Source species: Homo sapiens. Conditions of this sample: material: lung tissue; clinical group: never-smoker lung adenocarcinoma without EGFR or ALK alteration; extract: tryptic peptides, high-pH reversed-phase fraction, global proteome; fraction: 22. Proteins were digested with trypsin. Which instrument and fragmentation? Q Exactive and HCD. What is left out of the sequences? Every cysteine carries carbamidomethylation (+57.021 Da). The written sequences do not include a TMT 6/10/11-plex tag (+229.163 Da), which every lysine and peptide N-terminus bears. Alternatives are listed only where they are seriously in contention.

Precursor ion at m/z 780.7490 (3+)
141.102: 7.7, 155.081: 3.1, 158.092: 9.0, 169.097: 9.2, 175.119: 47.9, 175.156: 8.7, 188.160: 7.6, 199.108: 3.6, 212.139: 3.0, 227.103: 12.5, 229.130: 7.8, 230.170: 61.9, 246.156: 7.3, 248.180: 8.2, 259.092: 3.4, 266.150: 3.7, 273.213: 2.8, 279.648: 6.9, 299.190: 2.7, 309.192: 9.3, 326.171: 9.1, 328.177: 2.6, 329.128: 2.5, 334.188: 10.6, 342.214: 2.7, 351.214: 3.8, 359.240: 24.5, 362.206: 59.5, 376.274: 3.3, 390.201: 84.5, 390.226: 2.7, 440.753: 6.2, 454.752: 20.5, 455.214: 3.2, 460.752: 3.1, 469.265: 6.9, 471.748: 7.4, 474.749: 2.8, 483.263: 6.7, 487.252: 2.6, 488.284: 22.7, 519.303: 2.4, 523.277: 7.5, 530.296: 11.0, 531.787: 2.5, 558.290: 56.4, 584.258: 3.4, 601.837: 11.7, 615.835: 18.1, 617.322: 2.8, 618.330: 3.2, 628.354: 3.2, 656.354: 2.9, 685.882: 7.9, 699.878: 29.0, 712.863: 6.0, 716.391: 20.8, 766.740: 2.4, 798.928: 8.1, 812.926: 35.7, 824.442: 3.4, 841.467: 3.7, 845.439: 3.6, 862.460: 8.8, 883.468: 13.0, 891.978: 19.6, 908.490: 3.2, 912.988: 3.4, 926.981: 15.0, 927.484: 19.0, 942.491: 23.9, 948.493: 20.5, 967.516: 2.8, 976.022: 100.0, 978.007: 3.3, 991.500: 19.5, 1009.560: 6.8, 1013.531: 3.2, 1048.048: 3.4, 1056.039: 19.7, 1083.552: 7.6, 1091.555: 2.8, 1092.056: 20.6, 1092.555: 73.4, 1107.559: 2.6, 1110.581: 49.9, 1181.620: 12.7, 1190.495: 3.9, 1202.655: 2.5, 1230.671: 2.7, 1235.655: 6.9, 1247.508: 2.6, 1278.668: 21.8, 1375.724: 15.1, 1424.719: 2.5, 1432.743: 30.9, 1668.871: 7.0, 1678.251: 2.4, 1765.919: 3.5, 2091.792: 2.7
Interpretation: CPAPPRGPPAPAPEVEELAR (99%)
PTMs: only the fixed ones
Calculated monoisotopic mass: 2339.2259 Da
Protein: Nestin (NES, P48681)
Residues: 161-180
Organism: Homo sapiens
Neutral mass: 2339.225 Da
Labelled peaks:
  141.102 PA-CO internal
  155.081 GP internal
  158.092 y1-NH3
  169.097 PA internal
  175.119 y1
  199.108 PE-CO internal
  227.103 PE internal
  229.130 y2-NH3
  230.170 cleaved tag
  246.156 y2
  259.092 EE internal
  266.150 PAP internal
  326.171 PEV internal
  342.214 y3-NH3
  351.214 PPR internal
  359.240 y3
  362.206 a1
  390.201 b1
  454.752 b6^2+
  455.214 PEVE internal
  471.748 y8^2+
  474.749 b7-NH3^2+
  483.263 b7^2+
  487.252 b2
  488.284 y4
  519.303 PAPPR internal
  523.277 b8-NH3^2+
  530.296 a3
  531.787 b8^2+
  558.290 b3
  584.258 PEVEE internal
  615.835 b10^2+
  617.322 y5
  699.878 b12^2+
  716.391 y6
  812.926 b14^2+
  845.439 y7
  862.460 b15^2+
  883.468 y17-NH3^2+
  891.978 y17^2+
  908.490 b6
  926.981 b16^2+
  927.484 b16^2+ isotope
  942.491 y8
  948.493 b7-NH3
  967.516 y19-NH3^2+
  976.022 y19^2+
  991.500 b17^2+
  1013.531 y9
  1048.048 b18^2+
  1083.552 b19^2+
  1092.555 y10-H2O
  1110.581 y10
  1181.620 y11
  1230.671 b10
  1278.668 y12
  1375.724 y13
  1432.743 y14
  1668.871 y16-NH3
  1765.919 y17-NH3